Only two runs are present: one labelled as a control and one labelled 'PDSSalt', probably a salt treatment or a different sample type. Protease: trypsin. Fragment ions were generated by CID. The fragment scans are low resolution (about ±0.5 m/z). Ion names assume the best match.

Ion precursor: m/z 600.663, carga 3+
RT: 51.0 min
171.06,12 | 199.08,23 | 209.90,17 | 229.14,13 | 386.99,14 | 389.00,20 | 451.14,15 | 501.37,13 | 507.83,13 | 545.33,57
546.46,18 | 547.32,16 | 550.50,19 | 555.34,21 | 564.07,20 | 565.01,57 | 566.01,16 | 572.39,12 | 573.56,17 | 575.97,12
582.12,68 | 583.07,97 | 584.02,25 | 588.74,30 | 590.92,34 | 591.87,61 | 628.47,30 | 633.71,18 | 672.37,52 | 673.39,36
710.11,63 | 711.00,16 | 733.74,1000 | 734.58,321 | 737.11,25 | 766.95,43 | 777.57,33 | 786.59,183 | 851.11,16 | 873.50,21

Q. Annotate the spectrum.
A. 545.33 = y(5) | 546.46 = y(5) M+1 | 555.34 = b(10)-18^2 | 628.47 = b(11)^2 | 733.74 = b(13)^2 | 737.11 = y(13)^2 | 786.59 = y(7) or y(14)^2 | 873.50 = y(8)

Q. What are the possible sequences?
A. VEVDKDLQSLQPLSTK
Assignment confidence: high

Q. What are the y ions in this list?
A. y5, y8 and y13.

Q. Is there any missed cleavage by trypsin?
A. Missed cleavages: 1; C-terminal to K5.

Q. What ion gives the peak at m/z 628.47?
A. At m/z 628.47 the ion is b(11)^2, which denotes the first 11 residues (VEVDKDLQSLQ), charge 2+.

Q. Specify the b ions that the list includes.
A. b11 and b13.